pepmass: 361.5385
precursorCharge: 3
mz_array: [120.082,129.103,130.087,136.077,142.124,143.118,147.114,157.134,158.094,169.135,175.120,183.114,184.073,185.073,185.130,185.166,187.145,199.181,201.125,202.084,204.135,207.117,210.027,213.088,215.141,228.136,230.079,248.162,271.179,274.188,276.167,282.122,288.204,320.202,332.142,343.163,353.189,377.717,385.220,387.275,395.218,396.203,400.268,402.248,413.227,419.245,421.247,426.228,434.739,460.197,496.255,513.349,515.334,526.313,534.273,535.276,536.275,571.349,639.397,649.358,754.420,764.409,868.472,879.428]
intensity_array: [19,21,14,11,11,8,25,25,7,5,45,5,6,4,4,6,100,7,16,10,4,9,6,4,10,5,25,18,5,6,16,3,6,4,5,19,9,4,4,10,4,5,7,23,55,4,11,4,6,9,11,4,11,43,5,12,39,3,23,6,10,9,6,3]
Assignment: TINDLIHTR, probability 99%
Modified residues: none
Elemental formula: C46H79N15O15
Precursor mass error: +5.2 ppm
Bond coverage: 7 of 8
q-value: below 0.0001
Annotated peaks:
ion	m/z
y1	175.120
y2	276.167
y3	413.227
y3(2+)	207.117
y4	526.313
y5	639.397
y5(2+)	320.202
y6	754.420
y6(2+)	377.717
y7	868.472
y7(2+)	434.739
b2	215.141
y1-NH3	158.094
y3-H2O	395.218
y3-NH3	396.203
y7-NH3(2+)	426.228
a2	187.145
internal-ND-CO	202.084
internal-IN	228.136
internal-ND	230.079
internal-IND	343.163

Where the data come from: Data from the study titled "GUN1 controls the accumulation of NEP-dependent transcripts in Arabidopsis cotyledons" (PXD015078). The biological material was derived from Arabidopsis thaliana. The sample: strain: Col-0; genotype: wild type; material: seedlings (cotyledons); treatment: lincomycin; time: 6 days after sowing; extract: soluble protein fraction. Cleavage enzyme: trypsin. Measured on Q Exactive.